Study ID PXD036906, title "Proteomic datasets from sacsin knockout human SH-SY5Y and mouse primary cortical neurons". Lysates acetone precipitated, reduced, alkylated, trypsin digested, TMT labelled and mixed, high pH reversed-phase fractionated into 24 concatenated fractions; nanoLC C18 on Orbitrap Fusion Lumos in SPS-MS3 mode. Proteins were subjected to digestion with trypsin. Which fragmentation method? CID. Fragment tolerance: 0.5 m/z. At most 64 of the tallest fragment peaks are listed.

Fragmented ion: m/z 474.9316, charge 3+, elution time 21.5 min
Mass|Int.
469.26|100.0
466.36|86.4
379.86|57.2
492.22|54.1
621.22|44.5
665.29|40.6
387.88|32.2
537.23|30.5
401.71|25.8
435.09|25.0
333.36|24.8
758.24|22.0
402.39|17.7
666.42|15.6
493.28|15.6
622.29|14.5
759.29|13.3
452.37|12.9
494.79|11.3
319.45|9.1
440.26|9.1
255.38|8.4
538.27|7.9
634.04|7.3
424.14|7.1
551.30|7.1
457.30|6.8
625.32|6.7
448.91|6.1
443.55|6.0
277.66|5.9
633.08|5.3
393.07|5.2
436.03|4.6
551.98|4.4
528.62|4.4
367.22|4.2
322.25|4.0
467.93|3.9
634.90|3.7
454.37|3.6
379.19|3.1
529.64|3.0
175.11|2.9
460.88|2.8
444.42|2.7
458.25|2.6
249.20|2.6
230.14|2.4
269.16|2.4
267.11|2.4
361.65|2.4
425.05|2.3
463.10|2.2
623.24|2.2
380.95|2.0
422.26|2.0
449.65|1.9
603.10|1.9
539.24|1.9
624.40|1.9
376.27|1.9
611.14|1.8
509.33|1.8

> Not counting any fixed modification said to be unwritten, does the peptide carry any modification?
Yes, the peptide is modified: a TMT 6/10/11-plex tag on the N-terminus.

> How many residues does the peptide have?
Length: 10 residues.

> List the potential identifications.
(+229.16)-HGLQHEGIFR, firm

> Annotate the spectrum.
466.36 (b6^2), 379.86 (y6^2), 492.22 (y4), 621.22 (y5), 665.29 (b4), 537.23 (b3), 401.71 (b5^2), 435.09 (y3), 333.36 (b4^2), 758.24 (y6), 666.42 (b4 iso1), 493.28 (y4 iso1), 622.29 (y5 iso1), 759.29 (y6 iso1), 494.79 (b7^2), 538.27 (b3 iso1), 424.14 (b2), 551.30 (b8^2), 436.03 (y3 iso1), 367.22 (b1), 175.11 (y1), 425.05 (b2 iso1)

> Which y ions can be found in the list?
y1, y3, y4, y5 and y6.